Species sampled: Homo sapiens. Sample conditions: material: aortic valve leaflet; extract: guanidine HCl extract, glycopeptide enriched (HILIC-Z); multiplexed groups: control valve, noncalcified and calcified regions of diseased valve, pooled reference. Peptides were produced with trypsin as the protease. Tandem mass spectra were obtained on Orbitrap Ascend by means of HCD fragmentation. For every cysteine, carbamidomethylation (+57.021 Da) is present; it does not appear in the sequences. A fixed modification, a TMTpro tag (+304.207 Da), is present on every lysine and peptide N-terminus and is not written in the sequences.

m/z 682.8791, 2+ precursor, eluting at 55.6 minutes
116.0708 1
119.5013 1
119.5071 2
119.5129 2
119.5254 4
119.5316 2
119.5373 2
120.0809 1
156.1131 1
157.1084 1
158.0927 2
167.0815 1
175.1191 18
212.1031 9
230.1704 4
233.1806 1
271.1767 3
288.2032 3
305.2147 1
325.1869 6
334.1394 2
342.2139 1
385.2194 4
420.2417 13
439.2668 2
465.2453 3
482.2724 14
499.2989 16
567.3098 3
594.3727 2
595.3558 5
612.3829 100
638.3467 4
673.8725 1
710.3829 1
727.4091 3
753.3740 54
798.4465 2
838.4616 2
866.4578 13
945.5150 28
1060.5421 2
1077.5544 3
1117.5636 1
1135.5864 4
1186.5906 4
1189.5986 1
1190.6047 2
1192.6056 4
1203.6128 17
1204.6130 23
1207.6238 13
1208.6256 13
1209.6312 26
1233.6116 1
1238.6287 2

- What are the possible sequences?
  DFADIPNLR [confident]

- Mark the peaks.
  120.0809 imm. F, 157.1084 y1-H2O, 158.0927 y1-NH3, 175.1191 y1, 212.1031 int. PN, 271.1767 y2-NH3, 288.2032 y2, 305.2147 whole tag, 325.1869 int. IPN, 334.1394 int. FAD, 385.2194 y3-NH3, 420.2417 b1, 482.2724 y4-NH3, 499.2989 y4, 567.3098 b2, 595.3558 y5-NH3, 612.3829 y5, 638.3467 b3, 673.8725 prec-H2O++, 710.3829 y6-NH3, 727.4091 y6, 753.3740 b4, 798.4465 y7, 838.4616 a5, 866.4578 b5, 945.5150 y8, 1077.5544 b7